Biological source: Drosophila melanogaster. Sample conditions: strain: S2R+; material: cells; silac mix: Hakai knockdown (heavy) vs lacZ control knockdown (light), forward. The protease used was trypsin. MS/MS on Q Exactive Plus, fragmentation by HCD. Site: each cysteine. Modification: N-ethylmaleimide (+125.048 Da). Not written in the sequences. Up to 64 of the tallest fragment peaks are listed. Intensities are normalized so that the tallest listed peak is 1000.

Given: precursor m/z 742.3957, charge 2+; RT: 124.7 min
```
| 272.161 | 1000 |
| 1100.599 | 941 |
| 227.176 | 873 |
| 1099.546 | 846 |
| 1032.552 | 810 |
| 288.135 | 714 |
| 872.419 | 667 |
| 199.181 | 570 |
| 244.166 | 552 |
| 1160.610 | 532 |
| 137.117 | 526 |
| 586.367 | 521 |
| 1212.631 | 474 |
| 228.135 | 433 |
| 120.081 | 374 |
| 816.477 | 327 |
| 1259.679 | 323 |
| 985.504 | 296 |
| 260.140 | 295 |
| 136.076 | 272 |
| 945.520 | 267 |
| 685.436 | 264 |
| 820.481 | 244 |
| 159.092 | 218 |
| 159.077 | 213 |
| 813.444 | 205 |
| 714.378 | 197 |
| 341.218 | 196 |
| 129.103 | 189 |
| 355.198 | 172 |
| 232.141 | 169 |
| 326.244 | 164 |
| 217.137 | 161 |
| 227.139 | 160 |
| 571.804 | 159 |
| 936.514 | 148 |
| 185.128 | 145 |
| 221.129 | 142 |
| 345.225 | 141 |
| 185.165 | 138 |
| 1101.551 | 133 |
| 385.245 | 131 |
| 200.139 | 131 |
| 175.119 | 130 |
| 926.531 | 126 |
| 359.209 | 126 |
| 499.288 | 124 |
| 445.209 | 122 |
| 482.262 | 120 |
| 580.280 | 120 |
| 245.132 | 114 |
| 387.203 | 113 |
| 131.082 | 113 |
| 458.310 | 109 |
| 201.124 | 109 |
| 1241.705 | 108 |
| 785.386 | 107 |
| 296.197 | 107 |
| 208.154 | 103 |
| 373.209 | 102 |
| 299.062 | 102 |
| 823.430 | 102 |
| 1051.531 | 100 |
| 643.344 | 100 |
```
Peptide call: SAIINISCALEPK
Reliability: high
Chemical formula: C65H110N16O21S | Calculated monoisotopic mass: 1482.7752 Da | Precursor error: +1.1 ppm | Cleavages seen: 8 of 12 | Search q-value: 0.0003 | Measured neutral mass: 1482.777 Da
Assigned peaks:
244.166,y2+
373.209,y3+
785.386,y6+
872.419,y7+
985.504,y8+
1099.546,y9+
1212.631,y10+
159.077,b2+
272.161,b3+
385.245,b4+
499.288,b5+
129.103,y1-H2O+
227.139,y2-NH3+
355.198,y3-H2O+
482.262,b5-NH3+
131.082,a2+
341.218,internal IIN